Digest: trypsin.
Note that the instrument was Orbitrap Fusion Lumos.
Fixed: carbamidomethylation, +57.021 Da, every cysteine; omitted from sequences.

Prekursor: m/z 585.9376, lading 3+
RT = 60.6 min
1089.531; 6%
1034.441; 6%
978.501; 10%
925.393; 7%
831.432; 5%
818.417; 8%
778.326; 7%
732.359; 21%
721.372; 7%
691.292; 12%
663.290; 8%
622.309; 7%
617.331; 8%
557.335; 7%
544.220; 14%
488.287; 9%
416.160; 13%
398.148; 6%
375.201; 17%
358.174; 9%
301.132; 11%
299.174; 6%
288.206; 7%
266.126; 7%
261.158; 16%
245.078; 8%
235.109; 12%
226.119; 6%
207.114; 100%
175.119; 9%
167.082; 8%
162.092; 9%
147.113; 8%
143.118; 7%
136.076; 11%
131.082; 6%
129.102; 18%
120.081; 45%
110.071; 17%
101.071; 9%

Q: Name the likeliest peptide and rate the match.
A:
  SFDYHQFVDEINNK: 99%

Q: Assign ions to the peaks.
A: 147.11 is y1; 261.16 is y2; 131.08 is y2²⁺; 375.20 is y3; 488.29 is y4; 617.33 is y5; 732.36 is y6; 831.43 is y7; 978.50 is y8; 622.31 is y10²⁺; 235.11 is b2; 778.33 is b6; 925.39 is b7; 129.10 is y1-H2O; 358.17 is y3-NH3; 1089.53 is y9-NH3; 207.11 is a2; 245.08 is int(DE); 266.13 is int(HQ); 301.13 is int(YH); 416.16 is int(DYH); 544.22 is int(DYHQ); 101.07 is imm Q; 110.07 is imm H; 120.08 is imm F; 136.08 is imm Y

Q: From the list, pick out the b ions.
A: b2, b6 and b7.

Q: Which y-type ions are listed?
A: y1, y2, y3, y4, y5, y6, y7, y8 and y10.

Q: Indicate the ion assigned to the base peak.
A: Peak at m/z 207.114, assigned a2: the first 2 residues (SF), charge 1+, minus CO.

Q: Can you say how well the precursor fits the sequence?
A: The m/z calculates to 585.9373, so the error is +0.5 ppm.